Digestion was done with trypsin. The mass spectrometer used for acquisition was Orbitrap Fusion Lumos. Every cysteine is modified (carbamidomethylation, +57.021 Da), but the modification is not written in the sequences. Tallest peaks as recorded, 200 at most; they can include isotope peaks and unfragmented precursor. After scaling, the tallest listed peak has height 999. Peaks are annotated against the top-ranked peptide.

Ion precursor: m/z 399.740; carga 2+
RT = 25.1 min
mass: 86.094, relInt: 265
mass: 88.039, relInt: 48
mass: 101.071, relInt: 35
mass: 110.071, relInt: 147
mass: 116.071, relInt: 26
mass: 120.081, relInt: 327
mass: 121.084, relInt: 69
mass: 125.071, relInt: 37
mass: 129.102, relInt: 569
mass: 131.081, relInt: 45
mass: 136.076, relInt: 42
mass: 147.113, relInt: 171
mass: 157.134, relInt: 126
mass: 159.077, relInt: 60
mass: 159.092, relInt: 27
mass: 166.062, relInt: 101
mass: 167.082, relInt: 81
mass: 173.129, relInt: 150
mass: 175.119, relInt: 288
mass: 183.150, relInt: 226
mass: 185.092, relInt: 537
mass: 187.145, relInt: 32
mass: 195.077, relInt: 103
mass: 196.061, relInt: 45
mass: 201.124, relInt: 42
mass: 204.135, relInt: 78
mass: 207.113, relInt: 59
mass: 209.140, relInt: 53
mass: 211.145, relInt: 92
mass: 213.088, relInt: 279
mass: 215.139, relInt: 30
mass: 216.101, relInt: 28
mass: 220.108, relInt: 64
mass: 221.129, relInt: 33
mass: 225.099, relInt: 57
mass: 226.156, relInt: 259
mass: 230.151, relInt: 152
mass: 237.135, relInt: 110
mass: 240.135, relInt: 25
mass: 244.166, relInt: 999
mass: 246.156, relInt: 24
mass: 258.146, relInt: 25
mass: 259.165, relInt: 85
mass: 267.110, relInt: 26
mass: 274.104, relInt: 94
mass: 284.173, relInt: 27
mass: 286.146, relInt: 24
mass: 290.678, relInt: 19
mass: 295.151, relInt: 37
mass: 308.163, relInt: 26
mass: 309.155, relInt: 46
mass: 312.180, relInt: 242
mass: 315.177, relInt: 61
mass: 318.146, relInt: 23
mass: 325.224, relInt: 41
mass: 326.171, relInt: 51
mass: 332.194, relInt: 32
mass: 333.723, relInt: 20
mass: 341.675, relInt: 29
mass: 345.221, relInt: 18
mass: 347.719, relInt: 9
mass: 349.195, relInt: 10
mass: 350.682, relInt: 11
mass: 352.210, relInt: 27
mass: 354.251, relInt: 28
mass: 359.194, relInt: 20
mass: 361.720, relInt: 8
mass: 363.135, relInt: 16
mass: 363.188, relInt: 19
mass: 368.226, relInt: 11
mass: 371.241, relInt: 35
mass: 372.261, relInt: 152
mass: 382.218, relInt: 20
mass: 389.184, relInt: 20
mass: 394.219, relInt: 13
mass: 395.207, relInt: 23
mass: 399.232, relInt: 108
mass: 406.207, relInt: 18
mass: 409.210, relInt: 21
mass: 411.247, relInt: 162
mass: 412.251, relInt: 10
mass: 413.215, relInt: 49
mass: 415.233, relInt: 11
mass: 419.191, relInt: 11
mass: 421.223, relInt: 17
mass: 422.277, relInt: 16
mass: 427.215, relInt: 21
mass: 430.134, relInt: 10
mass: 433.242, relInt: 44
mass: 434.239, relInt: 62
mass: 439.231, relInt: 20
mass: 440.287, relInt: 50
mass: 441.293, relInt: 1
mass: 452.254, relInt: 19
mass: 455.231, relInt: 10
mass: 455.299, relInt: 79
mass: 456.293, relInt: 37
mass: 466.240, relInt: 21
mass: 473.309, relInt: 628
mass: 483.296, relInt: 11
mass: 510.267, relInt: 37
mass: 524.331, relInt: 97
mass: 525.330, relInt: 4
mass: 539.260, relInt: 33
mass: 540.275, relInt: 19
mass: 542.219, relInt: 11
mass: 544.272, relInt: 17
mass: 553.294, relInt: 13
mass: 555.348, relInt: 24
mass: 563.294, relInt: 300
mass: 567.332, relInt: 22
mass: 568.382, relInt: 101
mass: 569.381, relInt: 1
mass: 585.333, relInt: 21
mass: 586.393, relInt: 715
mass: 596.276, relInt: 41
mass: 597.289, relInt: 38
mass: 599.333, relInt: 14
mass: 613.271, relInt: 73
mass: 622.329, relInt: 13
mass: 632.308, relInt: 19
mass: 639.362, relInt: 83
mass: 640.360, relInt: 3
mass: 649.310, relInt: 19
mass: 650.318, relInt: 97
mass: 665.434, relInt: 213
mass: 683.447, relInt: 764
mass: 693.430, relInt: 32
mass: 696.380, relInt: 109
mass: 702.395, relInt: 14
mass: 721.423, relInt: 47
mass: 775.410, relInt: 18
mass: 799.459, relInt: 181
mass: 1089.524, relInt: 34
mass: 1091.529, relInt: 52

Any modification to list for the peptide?
No, none to report.

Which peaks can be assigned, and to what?
147.113: y1 +K, 244.166: y2 +P, 372.261: y3 +K, 473.309: y4 +T, 586.393: y5 +L, 683.447: y6 +P, 213.088: b2 +DP, 326.171: b3 +L, 427.215: b4 +T, 129.102: y1-18, 226.156: y2-18, 354.251: y3-18, 455.299: y4-18, 568.382: y5-18, 665.434: y6-18, 195.077: b2-18, 308.163: b3-18, 409.210: b4-18, 88.039: a1, 185.092: a2, 183.150: internal PL-28, 187.145: internal LT-28, 211.145: internal PL, 215.139: internal LT, 230.151: internal TK, 440.287: internal PLTK, 441.293: internal PLTK 13C, 569.381: y5-18 13C

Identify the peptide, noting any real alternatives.
DPLTKPK
How sure: 0.99
Not ruled out: n/a
Probable second peptide in the scan: TGDIVHR/2 at m/z 399.22, with 159.077: b2, 175.119: y1, 274.104: b3, 312.180: y2, 411.247: y3, 524.331: y4, 639.362: y5, 696.380: y6